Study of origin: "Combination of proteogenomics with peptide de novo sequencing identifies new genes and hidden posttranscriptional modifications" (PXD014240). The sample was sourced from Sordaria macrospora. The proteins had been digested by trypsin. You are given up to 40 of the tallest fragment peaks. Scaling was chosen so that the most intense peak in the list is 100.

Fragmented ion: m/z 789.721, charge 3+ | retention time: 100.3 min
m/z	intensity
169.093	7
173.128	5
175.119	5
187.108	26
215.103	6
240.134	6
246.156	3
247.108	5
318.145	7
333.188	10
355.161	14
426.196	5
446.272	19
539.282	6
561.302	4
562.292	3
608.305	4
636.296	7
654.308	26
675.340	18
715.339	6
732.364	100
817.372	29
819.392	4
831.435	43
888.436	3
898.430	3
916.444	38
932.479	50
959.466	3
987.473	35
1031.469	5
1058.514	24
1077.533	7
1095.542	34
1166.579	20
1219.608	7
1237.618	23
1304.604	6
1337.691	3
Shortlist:
#1 DVPAADALDYVAAYTVGNDISAR (very high)
Mods: none
Monoisotopic mass: 2366.1390 Da
Intensity explained: 66%
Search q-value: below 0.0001
Protein match: Fumarylacetoacetase-like C-terminal domain-containing protein (SMACR_09574, A0A8S8ZB84)
Protein positions: 148-170
Species: Sordaria macrospora
Neutral mass: 2366.141 Da
Residues the ladder does not order: D1-V2, P3-Y10
Peaks accounted for:
y1	175.119
a2	187.108
b2	215.103
int. PAA	240.134
y2	246.156
y3	333.188
int. PAAD	355.161
int. PAADA	426.196
y4	446.272
int. PAADAL	539.282
y5	561.302
y6	675.340
y7-NH3	715.339
y7	732.364
y8	831.435
y9	932.479
b10	1031.469
y10-H2O	1077.533
y10	1095.542
y11	1166.579
y12-H2O	1219.608
y12	1237.618